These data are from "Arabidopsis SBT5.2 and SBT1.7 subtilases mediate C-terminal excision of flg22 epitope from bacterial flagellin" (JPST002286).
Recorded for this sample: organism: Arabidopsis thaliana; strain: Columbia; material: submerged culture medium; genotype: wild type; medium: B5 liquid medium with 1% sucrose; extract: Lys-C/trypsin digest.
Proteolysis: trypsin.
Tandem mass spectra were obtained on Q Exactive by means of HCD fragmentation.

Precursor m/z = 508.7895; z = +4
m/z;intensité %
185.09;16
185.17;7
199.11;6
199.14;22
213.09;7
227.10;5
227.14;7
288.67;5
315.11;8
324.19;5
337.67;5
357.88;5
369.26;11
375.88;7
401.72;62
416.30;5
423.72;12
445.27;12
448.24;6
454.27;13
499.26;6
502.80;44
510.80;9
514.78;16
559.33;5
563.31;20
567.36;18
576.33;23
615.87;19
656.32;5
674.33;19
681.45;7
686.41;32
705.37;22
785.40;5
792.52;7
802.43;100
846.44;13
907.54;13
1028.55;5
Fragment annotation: 416.30 [y(3) +LRK], 576.33 [y(4) +C[Carbamidomethyl]], 288.67 [y(4) 2+], 705.37 [y(5) +E], 802.43 [y(6) +P], 401.72 [y(6) 2+], 1028.55 [y(8) +P[Oxidation]I], 514.78 [y(8) 2+], 563.31 [y(9) 2+ +P], 375.88 [y(9) 3+], 369.26 [b(3) +VIR], 567.36 [b(5) +PT], 792.52 [b(7) +PK], 907.54 [b(8) +D], 454.27 [b(8) 2+], 502.80 [b(9) 2+ +P], 559.33 [b(10) 2+ +P[Oxidation]], 615.87 [b(11) 2+ +I], 785.40 [y(6)-NH3], 445.27 [b(8)-H2O 2+], 185.17 [a(2)], 185.09 [internal-DP-CO], 199.11 [internal-PT], 199.14 [internal-P[Oxidation]I-CO], 213.09 [internal-DP], 227.10 [internal-PE], 227.14 [internal-P[Oxidation]I], 324.19 [internal-PP[Oxidation]I], 656.32 [internal-PEC[Carbamidomethyl]LR]
Proposed peptide: VIRPTPKDPP[Oxidation]IPEC[Carbamidomethyl]LRK (90%)
Calculated mass: 2031.1299 Da
Mass error: -0.5 ppm
Bond coverage: 10 of 16
Precursor neutral mass: 2031.129 Da
Order taken from the database: V1-R3, P4-T5, P6-K7, L15-K17